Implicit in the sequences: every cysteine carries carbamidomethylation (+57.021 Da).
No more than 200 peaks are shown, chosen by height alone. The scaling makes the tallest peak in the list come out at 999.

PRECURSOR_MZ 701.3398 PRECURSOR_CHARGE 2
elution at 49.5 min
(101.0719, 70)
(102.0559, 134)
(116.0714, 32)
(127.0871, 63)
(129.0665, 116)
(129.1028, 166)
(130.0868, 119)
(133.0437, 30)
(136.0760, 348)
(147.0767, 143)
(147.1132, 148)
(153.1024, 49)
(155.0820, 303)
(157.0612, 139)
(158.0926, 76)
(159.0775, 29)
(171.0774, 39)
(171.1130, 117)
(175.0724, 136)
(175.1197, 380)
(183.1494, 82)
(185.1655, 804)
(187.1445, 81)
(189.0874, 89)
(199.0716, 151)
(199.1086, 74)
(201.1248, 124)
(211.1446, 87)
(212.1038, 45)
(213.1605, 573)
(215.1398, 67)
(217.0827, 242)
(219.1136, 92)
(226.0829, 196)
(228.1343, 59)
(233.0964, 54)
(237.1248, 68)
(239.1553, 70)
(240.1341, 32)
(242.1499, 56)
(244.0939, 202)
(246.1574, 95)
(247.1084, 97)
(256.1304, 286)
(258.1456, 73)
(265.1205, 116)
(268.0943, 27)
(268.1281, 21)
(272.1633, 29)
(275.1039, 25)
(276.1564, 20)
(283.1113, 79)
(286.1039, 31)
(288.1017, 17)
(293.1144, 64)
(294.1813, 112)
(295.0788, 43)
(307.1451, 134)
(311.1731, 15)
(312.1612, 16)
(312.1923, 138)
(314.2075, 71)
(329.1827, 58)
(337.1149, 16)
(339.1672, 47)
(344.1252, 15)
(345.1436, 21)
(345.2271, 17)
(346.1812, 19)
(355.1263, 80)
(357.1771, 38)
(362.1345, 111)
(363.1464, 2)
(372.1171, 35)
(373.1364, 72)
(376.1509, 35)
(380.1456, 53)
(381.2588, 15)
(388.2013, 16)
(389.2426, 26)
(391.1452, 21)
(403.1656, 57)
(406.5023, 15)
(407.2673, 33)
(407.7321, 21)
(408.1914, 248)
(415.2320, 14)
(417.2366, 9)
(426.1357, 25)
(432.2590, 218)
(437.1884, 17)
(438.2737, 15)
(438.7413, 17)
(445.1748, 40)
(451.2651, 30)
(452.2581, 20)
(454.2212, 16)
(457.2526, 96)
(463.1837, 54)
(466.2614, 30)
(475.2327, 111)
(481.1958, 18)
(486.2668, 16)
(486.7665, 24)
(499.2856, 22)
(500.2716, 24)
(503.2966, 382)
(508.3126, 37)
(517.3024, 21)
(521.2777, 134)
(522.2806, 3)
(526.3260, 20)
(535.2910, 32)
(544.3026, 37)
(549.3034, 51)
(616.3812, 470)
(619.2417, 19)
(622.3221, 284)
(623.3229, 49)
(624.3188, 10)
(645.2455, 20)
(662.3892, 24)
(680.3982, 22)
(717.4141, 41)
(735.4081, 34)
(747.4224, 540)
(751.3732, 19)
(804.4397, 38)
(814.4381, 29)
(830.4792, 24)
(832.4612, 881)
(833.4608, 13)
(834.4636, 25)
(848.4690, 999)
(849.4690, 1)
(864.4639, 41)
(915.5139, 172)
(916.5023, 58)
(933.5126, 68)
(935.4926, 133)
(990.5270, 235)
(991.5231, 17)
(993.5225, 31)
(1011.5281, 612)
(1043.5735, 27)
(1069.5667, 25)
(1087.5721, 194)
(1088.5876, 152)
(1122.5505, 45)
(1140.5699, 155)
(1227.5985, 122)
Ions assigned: 175.1197: y1 +R; 246.1574: y2 +A; 345.2271: y3 +V; 432.2590: y4 +S; 503.2966: y5 +A; 616.3812: y6 +L; 747.4224: y7 +M; 848.4690: y8 +T; 1011.5281: y9 +Y; 1140.5699: y10 +E; 175.0724: b2 +SS; 391.1452: b4 +SE; 158.0926: y1-NH3; 415.2320: y4-NH3; 486.2668: y5-NH3; 993.5225: y9-H2O; 157.0612: b2-H2O; 244.0939: b3-H2O; 373.1364: b4-H2O; 147.0767: a2; 240.1341: int. ASV-H2O; 258.1456: int. ASV; 272.1633: int. LAS; 329.1827: int. ASVA; 346.1812: int. TML; 362.1345: int. SEY-H2O; 380.1456: int. SEY; 481.1958: int. SEYT; 102.0559: Imm-E; 136.0760: Imm-Y; 849.4690: y8 iso1
Putative IDs: {"SSSEYTMLASVAR": "99%"}
Formula: C58H96N16O22S
Calculated mass: 1400.6606 Da
Mass error: +3.2 ppm
Explained intensity: 36%
Bond coverage: 11 of 12
Order not fixed by the main ion series: none

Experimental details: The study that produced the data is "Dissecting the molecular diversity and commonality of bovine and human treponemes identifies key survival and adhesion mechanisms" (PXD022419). Recorded for this sample: organism: Treponema sp. T19; material: cell pellet. The protein sample was treated with trypsin for digestion. Acquisition instrument: Q Exactive.